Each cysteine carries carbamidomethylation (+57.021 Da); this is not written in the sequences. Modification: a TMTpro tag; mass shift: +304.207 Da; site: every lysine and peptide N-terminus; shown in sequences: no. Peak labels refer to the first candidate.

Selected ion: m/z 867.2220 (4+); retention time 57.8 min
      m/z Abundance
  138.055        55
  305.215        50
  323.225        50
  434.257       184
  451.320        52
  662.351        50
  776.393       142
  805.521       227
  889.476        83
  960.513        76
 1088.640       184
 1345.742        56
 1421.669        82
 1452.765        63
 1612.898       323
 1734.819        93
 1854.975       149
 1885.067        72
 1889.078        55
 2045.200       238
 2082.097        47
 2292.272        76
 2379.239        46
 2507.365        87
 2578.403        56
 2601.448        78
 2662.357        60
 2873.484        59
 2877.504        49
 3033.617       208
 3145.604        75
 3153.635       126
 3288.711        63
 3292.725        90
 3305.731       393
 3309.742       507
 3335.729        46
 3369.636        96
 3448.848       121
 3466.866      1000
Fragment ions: 805.521 is y4, 1088.640 is y7 +PAD, 1345.742 is y9 +QE, 1612.898 is y12 +PGI, 2045.200 is y13 +K, 434.257 is b1 +E, 662.351 is b3 +PM, 776.393 is b4 +N, 889.476 is b5 +L, 960.513 is b6 +A, 1421.669 is b10, 305.215 is intact tag
Best candidate: EPMNLASQMN[Deamidated]KPGIQEPADKPTR (prob. 85%)
Chemical formula: C131[13C]21H252N34[15N]6O46S2
Error: +0.3 ppm
Matched intensity: 30%
Protein: Protein SCAI (Scai, A0A8I6GB80)
Protein's organism: Rattus norvegicus

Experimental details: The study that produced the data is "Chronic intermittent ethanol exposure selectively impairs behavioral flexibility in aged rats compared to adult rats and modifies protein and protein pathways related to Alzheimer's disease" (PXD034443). Source species: Rattus norvegicus. The sample: material: hippocampus; time: aged (70 weeks old at start); tmt mix: ethanol gavage and water gavage rats; fraction: 2. Proteins were cut into peptides with trypsin. MS/MS acquired on Q Exactive HF.